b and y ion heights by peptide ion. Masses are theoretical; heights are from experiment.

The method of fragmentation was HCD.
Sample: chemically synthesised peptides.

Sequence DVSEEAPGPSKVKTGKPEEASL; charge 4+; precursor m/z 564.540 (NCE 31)
132.102 16 y1+
215.103 36 b2+
219.134 15 y2+
302.135 5 b3+
542.302 18 y16+++
565.981 7 y17+++
608.995 5 y18+++
645.309 7 y6+
652.009 4 y19+++
681.020 35 y20+++
735.912 5 y14++
764.422 9 y15++
812.949 100 y16++
830.425 2 y8+
848.467 22 y17++
912.989 20 y18++
931.473 5 y9+
1059.568 2 y10+

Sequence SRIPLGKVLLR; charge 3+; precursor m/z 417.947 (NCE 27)
175.119 9 y1+
227.642 9 b4++
244.140 6 b2+
250.681 6 y4++
288.203 14 y2+
314.729 11 y5++
343.240 11 y6++
357.224 49 b3+
376.742 6 b7++
401.287 74 y3+
426.277 29 b8++
448.308 6 y8++
482.819 6 b9++
500.355 100 y4+
504.850 3 y9++
539.361 17 b10++
567.361 46 b5+
624.383 66 b6+
628.450 9 y5+
685.472 40 y6+
752.478 20 b7+
798.556 3 y7+

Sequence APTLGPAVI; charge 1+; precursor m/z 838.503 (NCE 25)
169.097 5 b2+
231.170 4 y2+
270.145 7 b3+
383.229 10 b4+
399.260 42 y4+
440.250 25 b5+
456.282 34 y5+
537.303 6 b6+
569.366 21 y6+
608.340 28 b7+
670.413 8 y7+
707.409 100 b8+
767.466 9 y8+

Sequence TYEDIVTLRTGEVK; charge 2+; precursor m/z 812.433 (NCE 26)
147.113 50 y1+
246.181 75 y2+
265.118 50 b2+
509.188 75 b4+
558.343 50 y10++
615.856 25 y11++
622.272 25 b5+
680.378 75 y12++
689.394 25 y6+
761.909 25 y13++
903.526 100 y8+
1002.594 100 y9+
1115.678 25 y10+
1230.705 25 y11+
1359.748 25 y12+
1378.685 50 b12+

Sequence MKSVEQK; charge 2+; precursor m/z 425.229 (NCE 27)
147.113 7 y1+
260.143 13 b2+
275.171 11 y2+
347.175 3 b3+
359.708 19 y6++
404.214 6 y3+
446.243 1 b4+
503.282 7 y4+
575.286 4 b5+
590.314 100 y5+
703.344 2 b6+
718.409 27 y6+

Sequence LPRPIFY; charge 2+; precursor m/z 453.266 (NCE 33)
182.081 74 y1+
211.144 6 b2+
232.653 4 b4++
329.150 24 y2+
367.245 19 b3+
396.724 4 y6++
464.298 26 b4+
539.286 4 y4+
577.382 100 b5+
695.388 16 y5+
724.450 52 b6+
792.440 77 y6+

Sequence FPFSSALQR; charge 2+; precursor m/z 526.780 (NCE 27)
175.119 3 y1+
245.128 24 b2+
303.178 2 y2+
392.197 6 b3+
404.719 4 y7++
416.262 3 y3+
453.246 100 y8++
479.229 3 b4+
487.299 4 y4+
574.331 12 y5+
661.363 30 y6+
808.431 38 y7+
905.484 7 y8+

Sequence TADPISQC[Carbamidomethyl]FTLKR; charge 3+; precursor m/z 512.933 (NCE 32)
173.092 59 b2+
175.119 34 y1+
288.119 28 b3+
303.214 5 y2+
385.172 2 b4+
412.726 7 y6++
416.298 4 y3+
476.755 4 y7++
517.346 14 y4+
520.271 58 y8++
576.813 25 y9++
625.340 100 y10++
664.414 16 y5+
682.853 31 y11++
718.372 6 y12++
824.445 32 y6+
952.503 16 y7+
1039.535 77 y8+
1152.619 12 y9+

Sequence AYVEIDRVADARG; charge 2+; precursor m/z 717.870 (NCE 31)
235.108 9 b2+
303.178 100 y3+
334.176 3 b3+
372.709 20 y7++
418.204 2 y4+
463.219 4 b4+
486.765 3 y9++
489.242 2 y5+
588.310 3 y6+
600.820 1 y11++
680.354 7 b12++
682.352 2 y12++
847.431 2 b7+
1132.563 65 b10+
1203.600 2 b11+